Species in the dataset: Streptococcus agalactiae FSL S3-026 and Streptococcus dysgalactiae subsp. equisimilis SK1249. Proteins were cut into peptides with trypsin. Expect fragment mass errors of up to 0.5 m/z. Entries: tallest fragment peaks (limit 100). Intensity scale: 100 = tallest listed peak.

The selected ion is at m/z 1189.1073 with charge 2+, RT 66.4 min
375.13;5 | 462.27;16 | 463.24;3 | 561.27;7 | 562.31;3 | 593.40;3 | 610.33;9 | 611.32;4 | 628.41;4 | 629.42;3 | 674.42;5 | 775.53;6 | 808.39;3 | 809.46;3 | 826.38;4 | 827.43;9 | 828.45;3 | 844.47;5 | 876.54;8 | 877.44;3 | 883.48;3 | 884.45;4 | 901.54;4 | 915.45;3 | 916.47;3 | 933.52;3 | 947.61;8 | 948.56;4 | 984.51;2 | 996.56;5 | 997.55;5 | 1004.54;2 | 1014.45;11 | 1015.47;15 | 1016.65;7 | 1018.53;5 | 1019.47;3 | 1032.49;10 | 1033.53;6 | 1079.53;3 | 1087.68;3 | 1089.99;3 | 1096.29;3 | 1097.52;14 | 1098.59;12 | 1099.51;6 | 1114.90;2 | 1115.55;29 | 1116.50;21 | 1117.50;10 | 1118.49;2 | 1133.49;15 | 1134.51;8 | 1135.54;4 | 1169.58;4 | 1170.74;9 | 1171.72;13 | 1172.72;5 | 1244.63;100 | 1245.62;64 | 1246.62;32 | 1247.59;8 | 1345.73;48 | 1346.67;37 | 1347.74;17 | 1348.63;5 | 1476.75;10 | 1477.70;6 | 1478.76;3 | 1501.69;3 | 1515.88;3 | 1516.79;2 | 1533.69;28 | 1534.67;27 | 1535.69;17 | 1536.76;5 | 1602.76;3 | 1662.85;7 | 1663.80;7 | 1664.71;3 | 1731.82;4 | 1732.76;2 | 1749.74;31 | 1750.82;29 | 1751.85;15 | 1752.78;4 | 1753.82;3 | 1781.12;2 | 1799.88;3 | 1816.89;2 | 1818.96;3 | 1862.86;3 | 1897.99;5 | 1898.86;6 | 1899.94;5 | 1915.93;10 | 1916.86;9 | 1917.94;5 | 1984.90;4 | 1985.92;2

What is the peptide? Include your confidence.
VSLNTISEGMTPEAATTIVSPMK
P(correct): 99%
Next best: none

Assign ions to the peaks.
375.13 is y3; 462.27 is y4; 463.24 is y4 M+1; 561.27 is y5; 562.31 is y5 M+1; 610.33 is b6-H2O; 628.41 is b6; 674.42 is y6; 775.53 is y7; 826.38 is b8-H2O; 827.43 is b8-NH3; 828.45 is b8-NH3 M+1; 844.47 is b8; 876.54 is y8; 877.44 is y8 M+1; 883.48 is b9-H2O; 884.45 is b9-NH3; 901.54 is b9; 947.61 is y9; 948.56 is y9 M+1; 1004.54 is a10; 1014.45 is b10-H2O; 1015.47 is b10-NH3; 1016.65 is b10-NH3 M+1; 1018.53 is y10; 1019.47 is y10 M+1; 1032.49 is b10; 1033.53 is b10 M+1; 1115.55 is b11-H2O; 1133.49 is b11; 1134.51 is b11 M+1; 1244.63 is y12; 1245.62 is y12 M+1; 1345.73 is y13; 1346.67 is y13 M+1; 1476.75 is y14; 1477.70 is y14 M+1; 1501.69 is b15; 1533.69 is y15; 1534.67 is y15 M+1; 1602.76 is b16; 1662.85 is y16; 1663.80 is y16 M+1; 1731.82 is y17-H2O; 1749.74 is y17; 1750.82 is y17 M+1; 1799.88 is b18-NH3; 1816.89 is b18; 1862.86 is y18; 1897.99 is b19-H2O; 1915.93 is b19; 1916.86 is b19 M+1; 1984.90 is b20-H2O

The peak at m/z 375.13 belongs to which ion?
m/z 375.13 is due to y3, that is, the last 3 residues (PMK), charge 1+.